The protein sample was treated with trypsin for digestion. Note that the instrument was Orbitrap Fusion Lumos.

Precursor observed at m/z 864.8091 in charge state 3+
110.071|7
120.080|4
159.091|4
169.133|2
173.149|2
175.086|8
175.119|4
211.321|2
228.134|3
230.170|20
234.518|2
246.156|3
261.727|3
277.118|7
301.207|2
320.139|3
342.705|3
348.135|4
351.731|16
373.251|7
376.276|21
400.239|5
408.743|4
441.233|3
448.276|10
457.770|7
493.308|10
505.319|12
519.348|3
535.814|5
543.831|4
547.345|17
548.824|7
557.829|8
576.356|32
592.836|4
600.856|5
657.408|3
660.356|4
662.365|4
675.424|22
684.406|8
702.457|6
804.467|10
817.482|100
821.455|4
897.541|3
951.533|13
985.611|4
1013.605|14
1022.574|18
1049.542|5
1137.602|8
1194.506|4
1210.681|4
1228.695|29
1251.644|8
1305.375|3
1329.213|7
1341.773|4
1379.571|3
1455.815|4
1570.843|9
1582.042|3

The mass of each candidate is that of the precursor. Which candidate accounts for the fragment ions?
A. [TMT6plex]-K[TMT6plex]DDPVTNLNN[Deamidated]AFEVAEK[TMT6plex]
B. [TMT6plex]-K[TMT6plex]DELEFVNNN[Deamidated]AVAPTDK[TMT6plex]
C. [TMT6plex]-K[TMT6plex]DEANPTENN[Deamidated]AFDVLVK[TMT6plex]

Selected: A, [TMT6plex]-K[TMT6plex]DDPVTNLNN[Deamidated]AFEVAEK[TMT6plex]. b and y ion matches: 19 for A, 4 for B and 3 for C.

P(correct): 99%
Matched peaks:
120.080: imm(F)
228.134: int NL
230.170: intact tag
277.118: int FE
351.731: b2²⁺
376.276: y1
400.239: b3-H2O²⁺
457.770: b4²⁺
505.319: y2
548.824: b6-H2O²⁺
557.829: b6²⁺
576.356: y3
657.408: y4-H2O
675.424: y4
702.457: b2
804.467: y5
817.482: b3
951.533: y6
985.611: a5
1013.605: b5
1022.574: y7
1137.602: y8
1210.681: b7-H2O
1228.695: b7
1251.644: y9
1341.773: b8
1455.815: b9
1570.843: b10